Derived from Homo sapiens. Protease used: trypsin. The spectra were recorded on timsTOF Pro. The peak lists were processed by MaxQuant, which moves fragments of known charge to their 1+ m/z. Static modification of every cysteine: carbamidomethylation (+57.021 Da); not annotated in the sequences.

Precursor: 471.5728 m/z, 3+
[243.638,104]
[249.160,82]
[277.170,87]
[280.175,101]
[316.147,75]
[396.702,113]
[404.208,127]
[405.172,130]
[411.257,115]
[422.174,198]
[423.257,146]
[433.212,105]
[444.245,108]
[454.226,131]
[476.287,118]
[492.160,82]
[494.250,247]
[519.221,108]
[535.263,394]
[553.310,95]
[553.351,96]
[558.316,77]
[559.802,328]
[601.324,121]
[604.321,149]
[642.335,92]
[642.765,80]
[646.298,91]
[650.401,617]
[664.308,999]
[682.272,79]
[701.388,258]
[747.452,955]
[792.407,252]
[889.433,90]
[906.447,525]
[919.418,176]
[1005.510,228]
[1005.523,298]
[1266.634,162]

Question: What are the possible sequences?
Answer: MYIVNKEICSR [almost certain]

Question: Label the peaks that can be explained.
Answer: {"y6²⁺": 396.702, "y3": 422.174, "y8-H2O²⁺": 494.250, "y4": 535.263, "y9²⁺": 559.802, "y5-H2O": 646.298, "y5": 664.308, "y6": 792.407, "y7-NH3": 889.433, "y7": 906.447, "y8": 1005.510}

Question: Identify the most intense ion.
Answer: m/z 664.308 corresponds to y5, i.e. the last 5 residues (EICSR), charge 1+.

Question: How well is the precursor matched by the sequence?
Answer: The m/z should be 471.5723 in theory, so the error is +1.0 ppm.

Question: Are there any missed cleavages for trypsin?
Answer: Missed cleavage count: 1; located after K6.

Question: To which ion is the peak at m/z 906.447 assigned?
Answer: The peak at m/z 906.447 belongs to y7, i.e. the last 7 residues (NKEICSR), charge 1+.